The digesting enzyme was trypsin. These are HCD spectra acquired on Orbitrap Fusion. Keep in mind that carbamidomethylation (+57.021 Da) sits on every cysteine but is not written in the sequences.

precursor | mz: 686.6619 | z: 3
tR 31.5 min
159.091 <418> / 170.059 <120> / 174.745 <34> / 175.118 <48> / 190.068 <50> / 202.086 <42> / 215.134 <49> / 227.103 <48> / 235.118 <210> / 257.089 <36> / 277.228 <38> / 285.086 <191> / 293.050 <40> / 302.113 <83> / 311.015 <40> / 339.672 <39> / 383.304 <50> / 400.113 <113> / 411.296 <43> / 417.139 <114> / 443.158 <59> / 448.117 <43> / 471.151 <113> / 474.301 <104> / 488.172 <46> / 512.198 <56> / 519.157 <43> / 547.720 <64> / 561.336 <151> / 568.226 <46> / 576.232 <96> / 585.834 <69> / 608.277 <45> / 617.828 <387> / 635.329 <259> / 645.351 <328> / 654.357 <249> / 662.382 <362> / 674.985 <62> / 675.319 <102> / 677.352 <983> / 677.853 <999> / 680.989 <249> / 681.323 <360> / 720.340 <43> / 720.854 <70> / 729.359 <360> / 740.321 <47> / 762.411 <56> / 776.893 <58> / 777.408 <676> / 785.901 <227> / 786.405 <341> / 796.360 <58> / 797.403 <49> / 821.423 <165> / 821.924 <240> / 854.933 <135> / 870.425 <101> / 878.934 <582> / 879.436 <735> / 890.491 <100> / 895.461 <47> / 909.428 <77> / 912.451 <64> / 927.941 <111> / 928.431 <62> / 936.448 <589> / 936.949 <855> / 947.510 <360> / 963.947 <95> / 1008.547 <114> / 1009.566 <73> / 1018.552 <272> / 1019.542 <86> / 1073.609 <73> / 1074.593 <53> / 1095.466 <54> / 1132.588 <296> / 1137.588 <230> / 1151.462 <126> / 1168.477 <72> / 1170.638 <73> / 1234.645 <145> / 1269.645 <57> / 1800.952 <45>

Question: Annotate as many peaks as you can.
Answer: y1+ +R = 175.12 | y4+ +TVV = 474.30 | y5+ +S = 561.34 | y6+ +T = 662.38 | y7+ +D = 777.41 | y8+ +I = 890.49 | y9+ +G = 947.51 | y10+ +A = 1018.55 | y11+ +N = 1132.59 | y12+ +H = 1269.65 | y12++ = 635.33 | y14++ +GM = 729.36 | y15++ +L = 785.90 | y16++ +A = 821.42 | y17++ +D = 878.93 | y18++ +D = 936.45 | b2+ +WD = 302.11 | b3+ +D = 417.14 | b4+ +A = 488.17 | b11+ = 1168.48 | y6-NH3+ = 645.35 | y14-NH3++ = 720.85 | y15-H2O++ = 776.89 | y17-NH3++ = 870.43 | y18-NH3++ = 927.94 | b9-NH3++ = 512.20 | b10-NH3++ = 547.72 | b11-NH3+ = 1151.46 | b11-NH3++ = 576.23 | b14-H2O++ = 740.32 | precursor-NH3+++ = 680.99 | Imm-W = 159.09 | precursor-NH3+++ isotope = 681.32 | y15++ isotope = 786.41 | y16++ isotope = 821.92 | y17++ isotope = 879.44 | y18++ isotope = 936.95

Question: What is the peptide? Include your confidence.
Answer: WDDALGMHNAGIDTSTVVR (prob. 99%)

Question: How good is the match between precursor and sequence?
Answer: Compared with the calculated m/z (686.6618), the error amounts to +0.1 ppm.

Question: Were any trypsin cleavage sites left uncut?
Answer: No missed sites.

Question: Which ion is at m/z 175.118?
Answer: The annotation at m/z 175.118 is y1+, which stands for the last residue (R), charge 1+.

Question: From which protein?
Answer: ABC1 atypical kinase-like domain-containing protein (ubiB1, A0A0D8FSK2), residues 298 to 316.